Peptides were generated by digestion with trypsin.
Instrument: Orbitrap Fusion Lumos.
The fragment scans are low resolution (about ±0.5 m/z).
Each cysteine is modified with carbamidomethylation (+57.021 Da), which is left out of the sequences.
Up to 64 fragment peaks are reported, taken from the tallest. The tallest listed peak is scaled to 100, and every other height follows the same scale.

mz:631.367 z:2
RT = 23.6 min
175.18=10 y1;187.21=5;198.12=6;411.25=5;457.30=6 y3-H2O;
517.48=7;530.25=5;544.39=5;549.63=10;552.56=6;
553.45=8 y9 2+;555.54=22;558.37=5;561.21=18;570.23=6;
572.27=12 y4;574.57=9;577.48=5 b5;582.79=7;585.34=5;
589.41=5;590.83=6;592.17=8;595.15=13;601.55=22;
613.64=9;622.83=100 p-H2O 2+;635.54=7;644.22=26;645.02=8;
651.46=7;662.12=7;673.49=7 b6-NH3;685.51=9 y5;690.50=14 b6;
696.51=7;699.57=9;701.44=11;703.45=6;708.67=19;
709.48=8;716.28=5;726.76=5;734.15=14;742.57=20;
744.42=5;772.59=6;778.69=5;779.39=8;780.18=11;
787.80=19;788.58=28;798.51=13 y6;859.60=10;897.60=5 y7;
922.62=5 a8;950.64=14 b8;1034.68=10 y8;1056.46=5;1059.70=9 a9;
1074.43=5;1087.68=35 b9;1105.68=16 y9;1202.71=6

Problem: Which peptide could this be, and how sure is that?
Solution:
* RAHVILPYHR | 0.99

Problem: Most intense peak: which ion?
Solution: m/z 622.83 represents p-H2O 2+, namely the whole peptide after loss of water.

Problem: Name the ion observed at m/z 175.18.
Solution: m/z 175.18 corresponds to y1, i.e. the last residue (R), charge 1+.

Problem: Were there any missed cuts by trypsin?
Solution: Count: 1. Location: after R1.